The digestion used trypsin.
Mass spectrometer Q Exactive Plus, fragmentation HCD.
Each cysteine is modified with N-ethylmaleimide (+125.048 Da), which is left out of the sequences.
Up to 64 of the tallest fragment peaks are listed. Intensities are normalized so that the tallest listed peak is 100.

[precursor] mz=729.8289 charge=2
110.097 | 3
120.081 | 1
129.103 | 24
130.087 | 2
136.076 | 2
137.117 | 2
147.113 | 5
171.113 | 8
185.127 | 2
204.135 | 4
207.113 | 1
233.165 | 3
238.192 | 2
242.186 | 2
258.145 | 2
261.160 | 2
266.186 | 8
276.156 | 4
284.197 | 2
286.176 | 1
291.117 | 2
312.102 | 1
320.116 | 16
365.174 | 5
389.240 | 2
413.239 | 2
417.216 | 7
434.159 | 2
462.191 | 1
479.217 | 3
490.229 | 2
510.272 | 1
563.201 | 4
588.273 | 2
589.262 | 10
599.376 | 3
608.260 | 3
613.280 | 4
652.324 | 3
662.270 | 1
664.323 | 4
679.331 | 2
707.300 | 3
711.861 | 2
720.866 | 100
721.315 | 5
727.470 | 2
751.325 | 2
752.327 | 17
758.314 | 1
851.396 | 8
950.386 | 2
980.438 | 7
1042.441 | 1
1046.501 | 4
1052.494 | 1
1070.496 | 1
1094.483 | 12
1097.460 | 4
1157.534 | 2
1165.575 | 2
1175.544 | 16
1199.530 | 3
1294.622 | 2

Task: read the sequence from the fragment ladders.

The 2+ precursor at m/z 729.8289 corresponds to a neutral mass of 1457.643 Da.

y series (read from the C-terminus; start 19.018, water plus a proton):
y1 185.127: +166.109 = R(+10.01)
y2 286.176: +101.049 = T
y3 417.216: +131.040 = M
y5 589.262: +172.046 = possibly D + G (order not shown)
y6 752.327: +163.065 = Y
y7 851.396: +99.069 = V
y8 980.438: +129.042 = E
y9 1094.483: +114.045 = N
Delta (MH+ - last y): 364.17 = a gap of unknown composition

Stepping through the b ions from the N-terminus, beginning from a proton (1.007):
b? 365.174: +364.167 = a gap of unknown composition
b? 479.217: +114.043 = N
b? 608.260: +129.043 = E
b? 1042.441: +434.181 = a gap of unknown composition
From the end of the b ladder to the whole peptide (MH+, less water): 398.20 = a gap of unknown composition

From these steps alone: <364.167>NEVY<172.046>MTR[Label:13C(6)15N(4)].

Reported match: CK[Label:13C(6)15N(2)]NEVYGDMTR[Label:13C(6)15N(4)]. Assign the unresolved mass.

- C[Nethylmaleimide]K[Label:13C(6)15N(2)]: calculated 364.166, observed 364.167
- GD: calculated 172.048, observed 172.046
Whole peptide: calculated 1457.640 Da, measured 1457.643.

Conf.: secure, 99%
Fragment assignments: 136.076 Imm-Y; 185.127 y1; 286.176 y2; 365.174 b2; 417.216 y3; 462.191 b3-17; 479.217 b3; 589.262 y5; 608.260 b4; 721.315 prec-17^2+; 752.327 y6; 851.396 y7; 980.438 y8; 1042.441 b8; 1094.483 y9